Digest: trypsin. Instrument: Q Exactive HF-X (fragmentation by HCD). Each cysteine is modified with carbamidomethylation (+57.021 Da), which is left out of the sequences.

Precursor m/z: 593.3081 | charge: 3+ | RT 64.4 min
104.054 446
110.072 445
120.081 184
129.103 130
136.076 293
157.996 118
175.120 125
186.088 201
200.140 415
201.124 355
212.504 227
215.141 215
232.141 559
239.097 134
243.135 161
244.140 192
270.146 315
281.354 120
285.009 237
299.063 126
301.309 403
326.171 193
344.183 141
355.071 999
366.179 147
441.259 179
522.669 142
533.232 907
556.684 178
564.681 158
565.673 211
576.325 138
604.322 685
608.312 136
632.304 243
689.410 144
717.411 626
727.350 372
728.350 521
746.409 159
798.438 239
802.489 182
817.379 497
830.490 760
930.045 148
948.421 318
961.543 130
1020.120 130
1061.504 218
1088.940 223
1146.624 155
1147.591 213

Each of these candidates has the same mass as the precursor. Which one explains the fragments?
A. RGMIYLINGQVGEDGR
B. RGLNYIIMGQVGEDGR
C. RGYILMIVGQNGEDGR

Answer B: RGLNYIIMGQVGEDGR.

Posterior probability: 99%
What each peak is: 104.054 immonium M, 136.076 immonium Y, 175.120 y1+, 186.088 int(GQ), 232.141 y2+, 441.259 b4+, 533.232 y5+, 576.325 a5+, 604.322 b5+, 632.304 y6+, 689.410 a6+, 717.411 b6+, 817.379 y8+, 830.490 b7+, 948.421 y9+, 961.543 b8+, 1061.504 y10+, 1146.624 b10+